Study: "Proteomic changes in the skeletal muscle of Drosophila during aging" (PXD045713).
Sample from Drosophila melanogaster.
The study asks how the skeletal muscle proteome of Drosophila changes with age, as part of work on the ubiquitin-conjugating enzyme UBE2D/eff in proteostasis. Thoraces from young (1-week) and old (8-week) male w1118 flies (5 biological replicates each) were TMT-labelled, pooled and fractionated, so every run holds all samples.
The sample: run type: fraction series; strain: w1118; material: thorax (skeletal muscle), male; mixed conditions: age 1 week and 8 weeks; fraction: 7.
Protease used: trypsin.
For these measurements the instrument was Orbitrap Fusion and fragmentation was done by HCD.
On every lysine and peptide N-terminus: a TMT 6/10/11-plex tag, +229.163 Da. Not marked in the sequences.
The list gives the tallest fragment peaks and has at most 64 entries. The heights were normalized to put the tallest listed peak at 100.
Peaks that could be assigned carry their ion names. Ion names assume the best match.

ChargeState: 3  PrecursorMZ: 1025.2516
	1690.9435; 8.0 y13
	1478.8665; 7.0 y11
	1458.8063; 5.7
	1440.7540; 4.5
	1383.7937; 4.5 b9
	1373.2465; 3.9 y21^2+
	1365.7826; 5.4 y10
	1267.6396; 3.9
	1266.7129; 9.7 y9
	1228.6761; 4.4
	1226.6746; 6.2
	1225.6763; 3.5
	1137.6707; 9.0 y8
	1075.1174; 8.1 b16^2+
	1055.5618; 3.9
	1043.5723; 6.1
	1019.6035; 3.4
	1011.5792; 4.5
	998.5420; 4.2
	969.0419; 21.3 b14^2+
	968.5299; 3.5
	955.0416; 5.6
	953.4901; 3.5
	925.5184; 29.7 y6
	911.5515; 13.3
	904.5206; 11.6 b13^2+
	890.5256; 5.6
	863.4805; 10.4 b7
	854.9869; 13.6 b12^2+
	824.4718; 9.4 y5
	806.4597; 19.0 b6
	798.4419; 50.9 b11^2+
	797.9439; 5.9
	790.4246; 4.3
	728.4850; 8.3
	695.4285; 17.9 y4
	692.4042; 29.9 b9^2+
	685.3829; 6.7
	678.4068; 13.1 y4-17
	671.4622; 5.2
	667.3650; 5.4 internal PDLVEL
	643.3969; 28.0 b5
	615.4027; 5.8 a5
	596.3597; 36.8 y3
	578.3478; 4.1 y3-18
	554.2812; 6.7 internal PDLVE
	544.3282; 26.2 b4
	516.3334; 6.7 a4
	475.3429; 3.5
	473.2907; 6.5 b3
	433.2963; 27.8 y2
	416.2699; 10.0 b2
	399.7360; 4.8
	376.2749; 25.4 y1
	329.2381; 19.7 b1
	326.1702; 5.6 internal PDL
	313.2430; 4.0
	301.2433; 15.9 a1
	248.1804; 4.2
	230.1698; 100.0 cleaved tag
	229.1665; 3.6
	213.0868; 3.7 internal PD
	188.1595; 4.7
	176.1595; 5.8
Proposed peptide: VSGAVYGYKPDLVELVTEVYGK
Est. probability: 99%
Monoisotopic mass: 3072.7356 Da; Error: -0.8 ppm; Share of listed intensity explained: 81%; Source protein: Sphingosine-1-phosphate lyase (Sply, Q9V7Y2); Protein positions: 133-154; Stretches of unproven order: Y8-K9, P10-D11, L15-V16